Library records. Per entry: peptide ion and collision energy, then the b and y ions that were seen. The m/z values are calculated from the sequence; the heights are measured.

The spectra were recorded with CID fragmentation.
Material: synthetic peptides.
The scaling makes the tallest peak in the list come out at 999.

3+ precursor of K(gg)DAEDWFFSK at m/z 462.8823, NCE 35
430.183 (999) b6^2+
528.282 (829) y4
381.213 (569) y3
358.172 (350) b2
503.717 (330) b7^2+
337.143 (200) b5^2+
415.198 (200) y6^2+
264.644 (180) y4^2+
577.251 (180) b8^2+
673.279 (180) b5
234.145 (170) y2
558.252 (170) b4
620.767 (150) b9^2+
429.209 (140) b3
714.361 (130) y5
279.630 (90) b4^2+
829.388 (80) y6
479.719 (70) y7^2+
572.751 (70) y9^2+
859.358 (70) b6
147.113 (60) y1
515.237 (50) y8^2+
191.110 (30) y3^2+
215.108 (20) b3^2+

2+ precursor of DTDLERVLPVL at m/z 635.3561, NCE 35
942.489 (999) b8
328.223 (490) y3
569.809 (310) b10^2+
520.275 (130) b9^2+
829.405 (80) b7
441.307 (70) y4
1138.610 (30) b10
471.748 (20) b8^2+
696.477 (20) y6
730.337 (20) b6
825.519 (20) y7
574.235 (10) b5
577.843 (10) y10^2+

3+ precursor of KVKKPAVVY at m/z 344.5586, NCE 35
425.797 (999) b8^2+
182.081 (370) y1
338.705 (160) y6^2+
376.263 (30) b7^2+
281.150 (20) y2
452.287 (20) y8^2+

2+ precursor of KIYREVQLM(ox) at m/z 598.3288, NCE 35
515.806 (999) b8^2+
917.520 (639) b7
1030.604 (500) b8
789.462 (480) b6
954.471 (470) y7
279.137 (330) y2
1067.555 (330) y8
459.264 (180) b7^2+
407.196 (80) y3
561.351 (80) b4
690.393 (80) b5
791.408 (70) y6
242.186 (40) b2
534.281 (40) y8^2+
506.264 (30) y4
395.235 (20) b6^2+
405.250 (20) b3
635.307 (20) y5